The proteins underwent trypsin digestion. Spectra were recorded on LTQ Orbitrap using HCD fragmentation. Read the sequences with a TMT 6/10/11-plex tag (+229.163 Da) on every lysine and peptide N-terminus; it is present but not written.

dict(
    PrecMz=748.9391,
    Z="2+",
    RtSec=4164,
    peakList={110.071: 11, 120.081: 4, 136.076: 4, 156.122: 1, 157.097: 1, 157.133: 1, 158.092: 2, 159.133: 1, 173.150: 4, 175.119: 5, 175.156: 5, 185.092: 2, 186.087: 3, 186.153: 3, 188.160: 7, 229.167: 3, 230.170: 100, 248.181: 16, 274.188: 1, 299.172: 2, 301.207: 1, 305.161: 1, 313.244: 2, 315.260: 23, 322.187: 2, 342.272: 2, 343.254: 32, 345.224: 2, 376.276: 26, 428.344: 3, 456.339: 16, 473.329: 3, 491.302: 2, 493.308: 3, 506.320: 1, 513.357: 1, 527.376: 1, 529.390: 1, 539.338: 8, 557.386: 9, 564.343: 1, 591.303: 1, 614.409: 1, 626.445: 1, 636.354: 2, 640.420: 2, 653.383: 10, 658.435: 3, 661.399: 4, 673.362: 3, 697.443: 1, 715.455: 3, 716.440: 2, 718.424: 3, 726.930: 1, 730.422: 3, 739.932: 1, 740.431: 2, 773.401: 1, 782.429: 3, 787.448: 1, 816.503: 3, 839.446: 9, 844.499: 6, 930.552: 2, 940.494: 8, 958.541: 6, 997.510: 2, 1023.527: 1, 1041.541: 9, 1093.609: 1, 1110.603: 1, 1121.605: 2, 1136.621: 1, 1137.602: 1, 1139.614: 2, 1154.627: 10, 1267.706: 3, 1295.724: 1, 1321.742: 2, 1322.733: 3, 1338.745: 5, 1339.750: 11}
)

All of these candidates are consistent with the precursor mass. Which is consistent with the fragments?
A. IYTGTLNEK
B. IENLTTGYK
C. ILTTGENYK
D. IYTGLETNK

ILTTGENYK, candidate C.

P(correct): 0.99
Annotated peaks: 136.076 is imm(Y) | 230.170 is intact tag | 315.260 is a1+ | 343.254 is b1+ | 376.276 is y1+ | 428.344 is a2+ | 456.339 is b2+ | 529.390 is a3+ | 539.338 is y2+ | 557.386 is b3+ | 636.354 is y3-NH3+ | 640.420 is b4-H2O+ | 653.383 is y3+ | 658.435 is b4+ | 697.443 is b5-H2O+ | 715.455 is b5+ | 739.932 is prec-H2O++ | 740.431 is prec-NH3++ | 782.429 is y4+ | 816.503 is a6+ | 839.446 is y5+ | 844.499 is b6+ | 930.552 is a7+ | 940.494 is y6+ | 958.541 is b7+ | 1023.527 is y7-H2O+ | 1041.541 is y7+ | 1093.609 is a8+ | 1121.605 is b8+ | 1136.621 is y8-H2O+ | 1137.602 is y8-NH3+ | 1154.627 is y8+